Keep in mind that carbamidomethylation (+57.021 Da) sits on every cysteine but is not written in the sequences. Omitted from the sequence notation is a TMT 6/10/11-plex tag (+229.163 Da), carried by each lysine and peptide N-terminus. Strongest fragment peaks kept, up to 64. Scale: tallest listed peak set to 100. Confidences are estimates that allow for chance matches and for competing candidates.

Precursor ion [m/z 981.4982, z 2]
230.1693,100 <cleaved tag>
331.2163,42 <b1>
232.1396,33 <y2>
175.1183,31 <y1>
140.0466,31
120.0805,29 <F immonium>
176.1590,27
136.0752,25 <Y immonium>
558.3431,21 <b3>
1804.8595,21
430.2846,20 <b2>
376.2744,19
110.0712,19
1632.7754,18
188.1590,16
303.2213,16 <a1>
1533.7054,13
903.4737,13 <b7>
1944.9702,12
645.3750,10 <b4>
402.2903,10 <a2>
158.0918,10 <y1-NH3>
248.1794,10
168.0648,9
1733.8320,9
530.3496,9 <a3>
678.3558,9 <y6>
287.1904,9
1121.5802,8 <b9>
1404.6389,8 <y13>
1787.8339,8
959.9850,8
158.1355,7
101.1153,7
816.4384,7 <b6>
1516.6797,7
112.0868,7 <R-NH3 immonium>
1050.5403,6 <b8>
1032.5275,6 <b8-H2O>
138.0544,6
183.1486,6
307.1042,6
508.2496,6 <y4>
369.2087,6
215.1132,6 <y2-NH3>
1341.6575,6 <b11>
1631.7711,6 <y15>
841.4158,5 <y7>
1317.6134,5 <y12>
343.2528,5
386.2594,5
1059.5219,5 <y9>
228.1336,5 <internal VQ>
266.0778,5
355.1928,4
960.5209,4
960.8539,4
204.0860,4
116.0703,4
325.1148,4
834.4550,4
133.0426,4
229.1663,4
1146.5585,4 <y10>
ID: TVQSGNSFAYGLFEGR 0.99
Chemical formula: C85[13C]4H133N22[15N]O27
Calculated mass: 1960.9846 Da
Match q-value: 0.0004
Protein match: Multiple inositol polyphosphate phosphatase 1 (NEMVEDRAFT_v1g225729, A8DVK0)
Location: 146-161
Species: Nematostella vectensis

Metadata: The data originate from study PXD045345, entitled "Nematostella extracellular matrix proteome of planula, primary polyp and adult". The sample material stems from Nematostella vectensis. Experimental condition: material: decellularized mesoglea (extracellular matrix). Proteins were digested with trypsin. Measurements were performed with Q Exactive as the instrument.